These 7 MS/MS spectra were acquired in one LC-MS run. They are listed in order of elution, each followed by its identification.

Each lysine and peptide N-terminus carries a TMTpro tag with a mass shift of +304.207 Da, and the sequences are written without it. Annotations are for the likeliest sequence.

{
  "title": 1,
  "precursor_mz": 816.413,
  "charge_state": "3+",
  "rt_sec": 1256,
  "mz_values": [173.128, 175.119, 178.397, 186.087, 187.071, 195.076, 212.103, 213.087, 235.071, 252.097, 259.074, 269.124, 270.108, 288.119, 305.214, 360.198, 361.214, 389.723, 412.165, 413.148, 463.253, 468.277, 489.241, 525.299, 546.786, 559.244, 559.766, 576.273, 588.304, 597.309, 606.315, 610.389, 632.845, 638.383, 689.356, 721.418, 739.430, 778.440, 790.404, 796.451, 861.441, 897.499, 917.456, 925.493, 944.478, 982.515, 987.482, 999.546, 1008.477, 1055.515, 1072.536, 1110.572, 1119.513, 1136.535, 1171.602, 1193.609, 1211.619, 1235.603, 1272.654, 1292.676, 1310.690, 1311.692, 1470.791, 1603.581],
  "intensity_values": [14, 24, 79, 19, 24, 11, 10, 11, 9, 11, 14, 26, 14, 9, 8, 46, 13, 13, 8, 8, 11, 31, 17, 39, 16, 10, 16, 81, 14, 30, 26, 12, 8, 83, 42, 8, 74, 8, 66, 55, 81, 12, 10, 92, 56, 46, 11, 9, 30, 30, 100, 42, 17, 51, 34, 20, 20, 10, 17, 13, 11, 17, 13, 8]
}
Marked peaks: 175.119 is y1 +R, 360.198 is y3 +GQ, 489.241 is y4 +E, 576.273 is y5 +S, 689.356 is y6 +L, 790.404 is y7 +T, 861.441 is y8 +A, 1008.477 is y9 +M[+15.9949], 1136.535 is y10 +Q, 1235.603 is y11 +V, 468.277 is b1 +Y, 525.299 is b2 +G, 638.383 is b3 +L, 739.430 is b4 +T, 796.451 is b5 +G, 925.493 is b6 +E, 982.515 is b7 +G, 1110.572 is b8 +Q, 1211.619 is b9 +T, 1310.690 is b10 +V, 559.244 is y5-17, 944.478 is y9-64, 1072.536 is y10-64, 1119.513 is y10-17, 559.766 is y10-18^2+, 1171.602 is y11-64, 1272.654 is y12-64, 721.418 is b4-18, 778.440 is b5-18, 1193.609 is b9-18, 1292.676 is b10-18, 610.389 is a3, 897.499 is a6, 186.087 is int. GQ, 187.071 is int. GE, 270.108 is int. TGE-18, 288.119 is int. TGE, 305.214 is tag ion, 1311.692 is b10 13C
Call: YGLTGEGQTVQM[+15.9949]ATLSEGQR at M+1 (99%)
Calculated mass: 2445.2130 Da
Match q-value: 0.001

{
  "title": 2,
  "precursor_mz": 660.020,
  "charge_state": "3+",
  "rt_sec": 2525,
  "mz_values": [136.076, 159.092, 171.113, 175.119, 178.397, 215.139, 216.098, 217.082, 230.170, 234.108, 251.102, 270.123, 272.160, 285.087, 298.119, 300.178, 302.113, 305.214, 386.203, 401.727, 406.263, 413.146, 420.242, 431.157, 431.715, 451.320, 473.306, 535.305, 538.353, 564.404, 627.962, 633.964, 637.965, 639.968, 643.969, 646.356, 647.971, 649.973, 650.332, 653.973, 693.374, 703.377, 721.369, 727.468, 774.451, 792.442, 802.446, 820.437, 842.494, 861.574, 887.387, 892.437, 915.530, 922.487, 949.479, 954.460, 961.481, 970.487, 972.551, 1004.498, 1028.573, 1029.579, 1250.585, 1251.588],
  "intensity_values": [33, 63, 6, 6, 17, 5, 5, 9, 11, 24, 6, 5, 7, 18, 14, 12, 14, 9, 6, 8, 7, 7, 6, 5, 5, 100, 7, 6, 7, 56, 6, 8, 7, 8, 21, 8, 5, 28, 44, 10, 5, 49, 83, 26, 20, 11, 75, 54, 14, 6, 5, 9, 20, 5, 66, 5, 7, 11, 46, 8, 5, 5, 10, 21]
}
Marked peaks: 451.320 is y1 +K, 564.404 is y2 +L, 727.468 is y3 +Y, 842.494 is y4 +D, 1028.573 is y5 +W, 406.263 is b1 +T, 535.305 is b2 +E, 650.332 is b3 +D, 721.369 is b4 +A, 820.437 is b5 +V, 949.479 is b6 +E, 1250.585 is b8 +WD, 693.374 is a4, 792.442 is a5, 171.113 is int. AV, 302.113 is int. WD, 413.146 is int. EWD-18, 431.157 is int. EWD, 136.076 is imm. Y, 159.092 is imm. W, 305.214 is tag ion, 1029.579 is y5 13C, 1251.588 is b8 13C
Call: TEDAVEWDYLK at M+1 (99%)
Calculated mass: 1976.0388 Da
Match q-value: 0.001

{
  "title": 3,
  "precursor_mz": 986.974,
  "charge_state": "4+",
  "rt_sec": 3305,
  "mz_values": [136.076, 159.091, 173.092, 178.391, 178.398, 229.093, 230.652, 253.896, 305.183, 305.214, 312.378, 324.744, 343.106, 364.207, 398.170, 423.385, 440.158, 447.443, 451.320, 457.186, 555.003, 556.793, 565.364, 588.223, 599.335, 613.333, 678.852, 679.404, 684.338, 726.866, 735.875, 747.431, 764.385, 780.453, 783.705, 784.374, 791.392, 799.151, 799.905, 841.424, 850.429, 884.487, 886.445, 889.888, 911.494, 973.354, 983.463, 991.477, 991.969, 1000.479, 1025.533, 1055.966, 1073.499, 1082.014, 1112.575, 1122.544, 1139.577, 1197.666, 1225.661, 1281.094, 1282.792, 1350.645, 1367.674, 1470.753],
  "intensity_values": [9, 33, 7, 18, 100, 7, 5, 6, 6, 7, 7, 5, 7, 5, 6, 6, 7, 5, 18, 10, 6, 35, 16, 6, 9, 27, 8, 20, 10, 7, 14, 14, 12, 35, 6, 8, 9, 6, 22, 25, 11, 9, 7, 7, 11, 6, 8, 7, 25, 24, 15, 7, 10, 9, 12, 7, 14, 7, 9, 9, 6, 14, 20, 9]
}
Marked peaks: 451.320 is y1 +K, 565.364 is y2 +N, 679.404 is y3 +N, 780.453 is y4 +T, 911.494 is y5 +M, 1025.533 is y6 +N, 1139.577 is y7 +N, 1367.674 is y9 +PM, 684.338 is y9^2+, 747.431 is b4, 884.487 is b5 +H, 1112.575 is b7 +NN, 556.793 is b7^2+, 1225.661 is b8 +I, 613.333 is b8^2+, 678.852 is b9^2+ +M, 1470.753 is b10 +N, 735.875 is b10^2+, 764.385 is b11^2+ +G, 799.905 is b12^2+ +A, 850.429 is b13^2+ +T, 1000.479 is b16^2+ +AND, 1082.014 is b17^2+ +Y, 1122.544 is y7-17, 1350.645 is y9-17, 726.866 is b10-18^2+, 791.392 is b12-17^2+, 841.424 is b13-18^2+, 991.477 is b16-18^2+, 991.969 is b16-17^2+, 1073.499 is b17-17^2+, 1197.666 is a8, 173.092 is int. AT, 229.093 is int. NN, 457.186 is int. PMNN, 588.223 is int. PMNNM, 136.076 is imm. Y, 159.091 is imm. W, 305.214 is tag ion
Call: NTLNHNNIMNGATANDYWLDPMNNMTNNK at M+1 (99%)
Calculated mass: 3942.8697 Da
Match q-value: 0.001

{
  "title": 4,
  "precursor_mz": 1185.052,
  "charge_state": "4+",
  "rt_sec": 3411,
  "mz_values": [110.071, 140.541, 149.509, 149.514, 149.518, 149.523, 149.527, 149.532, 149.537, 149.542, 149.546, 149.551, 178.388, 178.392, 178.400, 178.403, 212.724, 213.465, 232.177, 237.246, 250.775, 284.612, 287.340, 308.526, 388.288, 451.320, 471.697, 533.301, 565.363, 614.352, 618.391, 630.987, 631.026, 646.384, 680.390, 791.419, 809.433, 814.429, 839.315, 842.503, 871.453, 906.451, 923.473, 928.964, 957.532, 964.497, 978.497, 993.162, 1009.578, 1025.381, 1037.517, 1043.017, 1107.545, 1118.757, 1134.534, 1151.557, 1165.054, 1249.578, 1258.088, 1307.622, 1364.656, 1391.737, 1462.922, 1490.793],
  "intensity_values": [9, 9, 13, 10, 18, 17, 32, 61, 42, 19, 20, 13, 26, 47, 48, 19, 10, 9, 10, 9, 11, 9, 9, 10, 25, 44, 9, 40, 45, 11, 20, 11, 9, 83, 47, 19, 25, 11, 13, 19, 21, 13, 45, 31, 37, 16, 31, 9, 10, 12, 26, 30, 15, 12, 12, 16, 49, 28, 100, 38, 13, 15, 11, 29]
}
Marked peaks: 451.320 is y1 +K, 565.363 is y2 +N, 680.390 is y3 +D, 809.433 is y4 +E, 923.473 is y5 +N, 1037.517 is y6 +N, 1151.557 is y7 +N, 533.301 is b2 +NN, 646.384 is b3 +I, 842.503 is b5 +PV, 957.532 is b6 +D, 1391.737 is b9 +WTF, 1490.793 is b10 +V, 814.429 is b11^2+ +H, 871.453 is b12^2+ +N, 928.964 is b13^2+ +D, 978.497 is b14^2+ +V, 1043.017 is b15^2+ +E, 1107.545 is b16^2+ +E, 1165.054 is b17^2+ +D, 1258.088 is b19^2+ +AD, 1307.622 is b20^2+ +V, 791.419 is y4-18, 906.451 is y5-17, 1134.534 is y7-17, 1249.578 is b19-17^2+, 618.391 is a3, 110.071 is imm. H
Call: NNIPVDWTFVHNDVEEDADVINTDENNGNNNNEDNK at M+1 (90%); alternatively NNIPVDWTFVHNDVEEDADVINTDENN[+0.9840]GNNNNEDNK (5%)
Calculated mass: 4735.1792 Da
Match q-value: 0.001

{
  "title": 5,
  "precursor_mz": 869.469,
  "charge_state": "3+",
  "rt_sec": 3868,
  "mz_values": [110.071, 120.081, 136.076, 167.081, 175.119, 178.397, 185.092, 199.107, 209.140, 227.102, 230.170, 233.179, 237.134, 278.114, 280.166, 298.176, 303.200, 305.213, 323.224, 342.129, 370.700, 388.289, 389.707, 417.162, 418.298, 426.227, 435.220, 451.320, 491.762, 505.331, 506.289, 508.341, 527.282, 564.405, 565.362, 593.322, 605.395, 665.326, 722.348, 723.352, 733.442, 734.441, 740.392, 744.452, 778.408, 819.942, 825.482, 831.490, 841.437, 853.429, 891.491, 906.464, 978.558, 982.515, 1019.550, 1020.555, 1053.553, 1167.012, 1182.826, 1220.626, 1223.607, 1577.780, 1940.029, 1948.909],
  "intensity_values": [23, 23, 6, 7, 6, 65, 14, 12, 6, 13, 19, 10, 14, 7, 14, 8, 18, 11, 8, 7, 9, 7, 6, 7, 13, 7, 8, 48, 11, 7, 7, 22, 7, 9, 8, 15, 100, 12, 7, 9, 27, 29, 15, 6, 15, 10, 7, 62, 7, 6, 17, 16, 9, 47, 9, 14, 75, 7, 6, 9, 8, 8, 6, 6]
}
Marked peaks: 451.320 is y1 +K, 508.341 is y2 +G, 605.395 is y3 +P, 303.200 is y3^2+, 734.441 is y4 +E, 831.490 is y5 +P, 978.558 is y6 +F, 506.289 is b2 +SN, 593.322 is b3 +S, 740.392 is b4 +F, 982.515 is b6 +EL, 1053.553 is b7 +A, 167.081 is int. PS-18, 185.092 is int. PS, 199.107 is int. PE-28, 227.102 is int. PE, 278.114 is int. YN, 280.166 is int. PSI-18, 298.176 is int. PSI, 722.348 is int. PSIYNF, 120.081 is imm. F, 136.076 is imm. Y, 305.213 is tag ion, 723.352 is int. PSIYNF 13C
Call: SNSFELAPSIYNFPEPGK at M+1 (98%)
Calculated mass: 2604.3721 Da
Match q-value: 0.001

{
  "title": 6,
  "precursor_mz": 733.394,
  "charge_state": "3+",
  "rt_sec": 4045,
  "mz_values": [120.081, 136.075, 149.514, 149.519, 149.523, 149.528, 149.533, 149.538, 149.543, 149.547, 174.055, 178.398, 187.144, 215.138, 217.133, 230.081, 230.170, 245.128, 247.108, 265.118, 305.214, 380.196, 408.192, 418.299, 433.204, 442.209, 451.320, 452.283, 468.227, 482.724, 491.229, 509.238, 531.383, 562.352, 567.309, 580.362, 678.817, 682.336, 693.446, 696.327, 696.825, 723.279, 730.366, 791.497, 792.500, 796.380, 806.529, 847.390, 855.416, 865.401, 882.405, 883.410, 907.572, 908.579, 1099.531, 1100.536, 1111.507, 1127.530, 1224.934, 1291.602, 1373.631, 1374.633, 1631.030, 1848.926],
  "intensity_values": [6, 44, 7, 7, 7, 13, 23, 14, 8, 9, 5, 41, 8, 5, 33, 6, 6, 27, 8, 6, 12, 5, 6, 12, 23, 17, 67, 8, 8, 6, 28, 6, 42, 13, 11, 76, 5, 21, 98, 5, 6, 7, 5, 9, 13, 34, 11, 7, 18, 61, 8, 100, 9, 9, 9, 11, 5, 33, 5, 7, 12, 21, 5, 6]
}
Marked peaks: 451.320 is y1 +K, 580.362 is y2 +E, 693.446 is y3 +I, 806.529 is y4 +I, 907.572 is y5 +T, 452.283 is b1 +F, 567.309 is b2 +D, 682.336 is b3 +D, 796.380 is b4 +N, 883.410 is b5 +S, 1127.530 is b7 +PF, 562.352 is y2-18, 865.401 is b5-18, 1373.631 is b9-18, 855.416 is a5, 1099.531 is a7, 187.144 is int. TI-28, 215.138 is int. TI, 217.133 is int. PF-28, 245.128 is int. PF, 247.108 is int. YT-18, 265.118 is int. YT, 408.192 is int. PFY, 509.238 is int. PFYT, 120.081 is imm. F, 136.075 is imm. Y, 305.214 is tag ion, 908.579 is y5 13C, 1100.536 is a7 13C, 1374.633 is b9-18 13C
Call: FDDNSPFYTIIEK at M+1 (99%)
Calculated mass: 2196.1600 Da
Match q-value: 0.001

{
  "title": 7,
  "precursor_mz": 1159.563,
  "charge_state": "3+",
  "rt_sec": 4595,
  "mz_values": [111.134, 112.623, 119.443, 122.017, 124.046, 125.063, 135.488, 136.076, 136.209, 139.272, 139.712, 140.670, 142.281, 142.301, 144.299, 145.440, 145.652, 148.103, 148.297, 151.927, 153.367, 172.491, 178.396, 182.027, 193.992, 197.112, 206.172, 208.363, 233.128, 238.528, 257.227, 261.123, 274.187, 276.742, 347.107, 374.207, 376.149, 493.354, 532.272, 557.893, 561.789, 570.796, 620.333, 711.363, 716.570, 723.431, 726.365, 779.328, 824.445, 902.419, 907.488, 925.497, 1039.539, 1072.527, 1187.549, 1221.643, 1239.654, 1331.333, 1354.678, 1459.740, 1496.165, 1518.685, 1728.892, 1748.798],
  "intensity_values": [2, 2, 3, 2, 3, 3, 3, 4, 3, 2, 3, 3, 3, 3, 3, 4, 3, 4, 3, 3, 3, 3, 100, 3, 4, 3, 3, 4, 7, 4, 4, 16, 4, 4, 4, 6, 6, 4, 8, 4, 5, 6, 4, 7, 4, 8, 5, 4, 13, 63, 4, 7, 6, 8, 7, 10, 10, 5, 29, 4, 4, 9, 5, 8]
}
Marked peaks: 274.187 is y2 +VR, 532.272 is y4 +EE, 902.419 is y8, 1072.527 is y10 +AV, 1187.549 is y11 +D, 1518.685 is y14 +TTE, 1748.798 is y16 +VM, 711.363 is b4, 824.445 is b5 +I, 925.497 is b6 +T, 1039.539 is b7 +N, 1239.654 is b9 +TV, 1354.678 is b10 +D, 907.488 is b6-18, 1221.643 is b9-18, 233.128 is int. PY-28, 261.123 is int. PY, 374.207 is int. PYI, 376.149 is int. DPY, 136.076 is imm. Y
Call: GSDFITNTVDPYIVMTTEDAVPGTDEEVR at M+1 (90%)
Calculated mass: 3474.6673 Da
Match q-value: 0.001

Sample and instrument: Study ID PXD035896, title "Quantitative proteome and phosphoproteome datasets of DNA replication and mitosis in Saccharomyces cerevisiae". The biological source of the sample is Saccharomyces cerevisiae. Recorded for this sample: strain: W303; material: cells; genotype: wild type; medium: YEPD (yeast extract, peptone, glucose); method: TMT isobaric labelling. The enzyme used for digestion was trypsin. The fragmentation method was HCD.